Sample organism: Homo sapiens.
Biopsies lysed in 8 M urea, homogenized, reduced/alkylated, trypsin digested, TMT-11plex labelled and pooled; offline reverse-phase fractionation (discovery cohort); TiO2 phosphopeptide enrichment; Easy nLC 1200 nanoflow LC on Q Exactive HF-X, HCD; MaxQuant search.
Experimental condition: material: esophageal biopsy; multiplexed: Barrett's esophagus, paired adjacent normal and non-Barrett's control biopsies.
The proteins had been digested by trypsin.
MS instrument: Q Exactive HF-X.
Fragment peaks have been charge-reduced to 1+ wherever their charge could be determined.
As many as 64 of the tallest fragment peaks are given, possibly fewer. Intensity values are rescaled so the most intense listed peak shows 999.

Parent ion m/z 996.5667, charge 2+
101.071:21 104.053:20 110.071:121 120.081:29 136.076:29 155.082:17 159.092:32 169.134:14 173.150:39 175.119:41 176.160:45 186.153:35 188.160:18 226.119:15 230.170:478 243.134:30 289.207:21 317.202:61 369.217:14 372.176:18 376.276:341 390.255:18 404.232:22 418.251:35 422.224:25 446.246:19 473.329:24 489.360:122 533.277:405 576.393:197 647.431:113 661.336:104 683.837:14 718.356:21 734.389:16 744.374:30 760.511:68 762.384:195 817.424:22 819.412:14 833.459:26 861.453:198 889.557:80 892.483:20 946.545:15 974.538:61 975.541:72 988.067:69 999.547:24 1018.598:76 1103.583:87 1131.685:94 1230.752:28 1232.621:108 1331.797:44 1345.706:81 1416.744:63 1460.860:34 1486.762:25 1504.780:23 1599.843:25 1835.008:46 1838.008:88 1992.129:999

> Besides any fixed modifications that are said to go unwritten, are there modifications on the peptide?
Yes, this peptide carries a TMT 6/10/11-plex tag on the N-terminus and a TMT 6/10/11-plex tag on K14.

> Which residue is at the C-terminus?
Lysine [K].

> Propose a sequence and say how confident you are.
1. [+229.1629]-STDQTVLEELASIK[+229.1629] - 99%

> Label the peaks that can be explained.
y1 = 376.276; y2 = 489.360; y3 = 576.393; y4 = 647.431; y5 = 760.511; y6 = 889.557; y7 = 1018.598; y8 = 1131.685; y9 = 1230.752; y10 = 1331.797; b1 = 317.202; b2 = 418.251; b3 = 533.277; b4 = 661.336; b5 = 762.384; b6 = 861.453; b7 = 974.538; b8 = 1103.583; b9 = 1232.621; b10 = 1345.706; b11 = 1416.744; b5-H2O = 744.374; b12-NH3 = 1486.762; b13-NH3 = 1599.843; a1 = 289.207; a2 = 390.255; a5 = 734.389; a6 = 833.459; a7 = 946.545; precursor = 1992.129; int(LE) = 243.134; int(LEE) = 372.176; immonium Q = 101.071; whole tag = 230.170; b7 isotope = 975.541

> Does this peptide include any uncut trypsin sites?
None present.

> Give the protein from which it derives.
Ran-binding protein 9 (RANBP9, Q96S59), residues 392 to 405.

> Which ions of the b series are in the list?
b1, b2, b3, b4, b5, b6, b7, b8, b9, b10 and b11.

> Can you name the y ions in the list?
y1, y2, y3, y4, y5, y6, y7, y8, y9 and y10.